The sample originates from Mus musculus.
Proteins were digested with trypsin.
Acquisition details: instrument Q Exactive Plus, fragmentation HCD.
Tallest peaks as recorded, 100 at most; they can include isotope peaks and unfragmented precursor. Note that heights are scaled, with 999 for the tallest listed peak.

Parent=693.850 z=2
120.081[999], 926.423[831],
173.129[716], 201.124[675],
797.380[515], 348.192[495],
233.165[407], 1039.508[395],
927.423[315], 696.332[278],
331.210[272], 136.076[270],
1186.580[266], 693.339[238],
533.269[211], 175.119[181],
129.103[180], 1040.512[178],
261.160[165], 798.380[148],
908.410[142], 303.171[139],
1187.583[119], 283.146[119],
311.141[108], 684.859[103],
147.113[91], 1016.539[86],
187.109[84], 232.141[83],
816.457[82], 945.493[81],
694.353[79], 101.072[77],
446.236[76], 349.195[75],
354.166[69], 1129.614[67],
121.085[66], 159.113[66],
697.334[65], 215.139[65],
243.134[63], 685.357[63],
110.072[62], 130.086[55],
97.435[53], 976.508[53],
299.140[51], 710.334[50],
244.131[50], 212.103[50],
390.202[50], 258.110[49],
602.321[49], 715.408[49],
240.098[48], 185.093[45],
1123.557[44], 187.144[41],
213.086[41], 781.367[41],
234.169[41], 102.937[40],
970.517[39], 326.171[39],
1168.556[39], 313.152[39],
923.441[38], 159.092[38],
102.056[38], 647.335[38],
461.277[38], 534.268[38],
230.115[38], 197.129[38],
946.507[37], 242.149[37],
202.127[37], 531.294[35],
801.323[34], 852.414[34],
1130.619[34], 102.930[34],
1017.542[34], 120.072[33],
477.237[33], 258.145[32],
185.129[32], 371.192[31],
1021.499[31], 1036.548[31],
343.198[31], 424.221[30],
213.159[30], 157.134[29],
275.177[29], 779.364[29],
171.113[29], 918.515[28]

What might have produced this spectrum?
SLFIETYSDVGR (prob. 99%)

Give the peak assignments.
102.056 -> imm E | 120.081 -> imm F | 121.085 -> imm F isotope | 136.076 -> imm Y | 173.129 -> a2 | 175.119 -> y1 | 201.124 -> b2 | 202.127 -> b2 isotope | 215.139 -> internal-IE-CO | 232.141 -> y2 | 233.165 -> internal-LF-CO | 234.169 -> internal-LF-CO isotope | 243.134 -> internal-IE | 261.160 -> internal-LF | 331.210 -> y3 | 348.192 -> b3 | 349.195 -> b3 isotope | 390.202 -> internal-FIE | 446.236 -> y4 | 461.277 -> b4 | 533.269 -> y5 | 534.268 -> y5 isotope | 696.332 -> y6 | 697.334 -> y6 isotope | 779.364 -> y7-H2O | 797.380 -> y7 | 798.380 -> y7 isotope | 908.410 -> y8-H2O | 926.423 -> y8 | 927.423 -> y8 isotope | 1021.499 -> y9-H2O | 1039.508 -> y9 | 1040.512 -> y9 isotope | 1168.556 -> y10-H2O | 1186.580 -> y10 | 1187.583 -> y10 isotope

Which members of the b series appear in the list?
b2, b3 and b4.

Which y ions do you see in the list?
y1, y2, y3, y4, y5, y6, y7, y8, y9 and y10.

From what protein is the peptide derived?
F-box only protein 3 (Fbxo3, Q9DC63), residues 77 to 88.